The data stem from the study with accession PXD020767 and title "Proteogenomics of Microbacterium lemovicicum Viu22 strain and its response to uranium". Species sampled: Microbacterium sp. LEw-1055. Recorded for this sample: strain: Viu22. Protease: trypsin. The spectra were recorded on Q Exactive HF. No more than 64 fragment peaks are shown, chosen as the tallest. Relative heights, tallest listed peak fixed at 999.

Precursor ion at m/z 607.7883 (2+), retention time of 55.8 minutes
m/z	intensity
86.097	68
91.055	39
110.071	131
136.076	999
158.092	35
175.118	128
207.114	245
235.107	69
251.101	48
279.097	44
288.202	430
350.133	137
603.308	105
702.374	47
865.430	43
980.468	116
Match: YADYVAEDIR (very high, 99%)
Molecular formula: C54H79N13O19
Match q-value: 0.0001
Measured neutral mass: 1213.562 Da
Residues whose order the peaks leave open: Y1-A2, A6-D8
Peak assignments: 136.076 -> imm. Y, 288.202 -> y2, 207.114 -> a2, 350.133 -> b3, 175.118 -> y1, 980.468 -> y8, 603.308 -> y5, 235.107 -> b2, 86.097 -> imm. L/I, 251.101 -> int(DY-CO), 702.374 -> y6, 279.097 -> int(DY), 865.430 -> y7, 158.092 -> y1-NH3